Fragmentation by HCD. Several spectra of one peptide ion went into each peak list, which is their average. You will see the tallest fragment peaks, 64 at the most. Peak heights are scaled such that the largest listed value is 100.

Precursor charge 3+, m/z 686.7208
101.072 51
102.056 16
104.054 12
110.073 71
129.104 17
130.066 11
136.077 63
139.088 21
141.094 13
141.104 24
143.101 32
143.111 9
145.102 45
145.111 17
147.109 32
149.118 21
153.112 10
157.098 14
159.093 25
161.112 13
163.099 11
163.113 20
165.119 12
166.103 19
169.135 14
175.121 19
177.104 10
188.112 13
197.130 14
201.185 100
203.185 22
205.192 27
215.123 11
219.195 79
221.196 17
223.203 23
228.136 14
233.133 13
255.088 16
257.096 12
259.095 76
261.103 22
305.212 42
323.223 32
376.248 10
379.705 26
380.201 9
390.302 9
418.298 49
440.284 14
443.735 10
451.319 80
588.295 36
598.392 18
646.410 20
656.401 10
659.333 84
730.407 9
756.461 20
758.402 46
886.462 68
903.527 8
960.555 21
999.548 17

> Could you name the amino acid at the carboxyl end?
The residue is lysine (K).

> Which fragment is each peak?
  451.319 y(1)+
  598.392 y(2)+
  756.461 y(4)+
  903.527 y(5)+
  960.555 y(6)+
  588.295 b(3)+
  659.333 b(4)+
  758.402 b(5)+
  886.462 b(6)+
  999.548 b(7)+
  730.407 a(5)+
  440.284 internal VQLV
  101.072 immonium Q
  305.212 tag ion

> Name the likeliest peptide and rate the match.
[+304.2054]-E[-18.0106]GDAVQLVGFGTFK[+304.2054] [99%]

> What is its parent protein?
DNA-binding protein HU-alpha (hupA, P0ACF0), residues 38 to 51.

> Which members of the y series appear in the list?
y1, y2, y4, y5 and y6.